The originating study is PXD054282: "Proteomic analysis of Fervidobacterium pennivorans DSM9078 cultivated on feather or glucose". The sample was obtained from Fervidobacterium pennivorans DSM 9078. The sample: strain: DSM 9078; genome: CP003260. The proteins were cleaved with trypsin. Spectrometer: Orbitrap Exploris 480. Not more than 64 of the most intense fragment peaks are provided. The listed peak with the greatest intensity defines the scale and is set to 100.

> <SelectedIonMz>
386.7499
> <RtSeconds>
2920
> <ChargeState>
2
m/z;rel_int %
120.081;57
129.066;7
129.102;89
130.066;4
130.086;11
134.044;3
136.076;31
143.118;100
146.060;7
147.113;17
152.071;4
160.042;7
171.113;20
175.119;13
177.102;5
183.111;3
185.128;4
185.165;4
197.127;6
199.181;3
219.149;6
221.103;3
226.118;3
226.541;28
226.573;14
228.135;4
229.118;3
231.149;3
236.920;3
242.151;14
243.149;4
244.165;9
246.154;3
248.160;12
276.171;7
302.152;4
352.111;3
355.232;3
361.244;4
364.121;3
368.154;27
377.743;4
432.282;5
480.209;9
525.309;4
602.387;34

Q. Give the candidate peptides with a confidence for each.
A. GIGLALTK [secure]

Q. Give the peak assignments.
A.
y1-H2O: 129.102
y1-NH3: 130.086
a2: 143.118
y1: 147.113
b2: 171.113
b3: 228.135
internal-GLA: 242.151
y2: 248.160
internal-IGLA: 355.232
y3: 361.244
p-H2O++: 377.743
y4: 432.282
y6: 602.387

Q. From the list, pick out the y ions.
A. y1, y2, y3, y4 and y6.

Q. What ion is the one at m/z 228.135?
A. That's b3 at m/z 228.135, in other words the first 3 residues (GIG), charge 1+.

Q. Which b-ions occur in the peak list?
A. b2 and b3.